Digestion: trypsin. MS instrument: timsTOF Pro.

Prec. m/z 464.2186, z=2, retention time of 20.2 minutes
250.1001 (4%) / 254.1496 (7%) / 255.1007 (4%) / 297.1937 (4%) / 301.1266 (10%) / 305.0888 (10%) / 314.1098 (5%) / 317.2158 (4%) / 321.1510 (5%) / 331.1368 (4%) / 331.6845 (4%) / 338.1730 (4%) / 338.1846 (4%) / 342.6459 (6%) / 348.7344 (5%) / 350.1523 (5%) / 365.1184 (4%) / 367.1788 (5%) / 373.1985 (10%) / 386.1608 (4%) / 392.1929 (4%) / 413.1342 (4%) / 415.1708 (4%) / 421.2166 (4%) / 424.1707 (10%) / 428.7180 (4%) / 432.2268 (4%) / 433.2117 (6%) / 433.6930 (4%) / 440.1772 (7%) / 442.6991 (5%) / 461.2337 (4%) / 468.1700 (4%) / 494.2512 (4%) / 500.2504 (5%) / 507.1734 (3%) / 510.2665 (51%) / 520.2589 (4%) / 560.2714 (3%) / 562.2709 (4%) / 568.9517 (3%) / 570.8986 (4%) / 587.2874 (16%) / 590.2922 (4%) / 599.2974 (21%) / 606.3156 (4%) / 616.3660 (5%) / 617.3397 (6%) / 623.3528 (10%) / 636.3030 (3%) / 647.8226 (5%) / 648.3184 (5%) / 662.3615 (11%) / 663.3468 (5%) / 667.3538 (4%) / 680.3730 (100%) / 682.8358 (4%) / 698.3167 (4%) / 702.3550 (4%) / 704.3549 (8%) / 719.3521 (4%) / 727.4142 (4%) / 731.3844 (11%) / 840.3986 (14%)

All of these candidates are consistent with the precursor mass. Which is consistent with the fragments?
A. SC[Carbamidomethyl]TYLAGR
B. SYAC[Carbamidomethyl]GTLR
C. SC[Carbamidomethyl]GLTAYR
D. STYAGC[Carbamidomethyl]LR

Answer: C
The number of matched b and y ions is 2 for A, 1 for B, 6 for C and 1 for D.

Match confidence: firm
Marked peaks:
b3	305.09
y2-NH3	321.15
y6-H2O²⁺	331.68
y2	338.18
y3-NH3	392.19
y4	510.27
y5-NH3	606.32
y5	623.35
y6-H2O	662.36
y6-NH3	663.35
y6	680.37
y7	840.40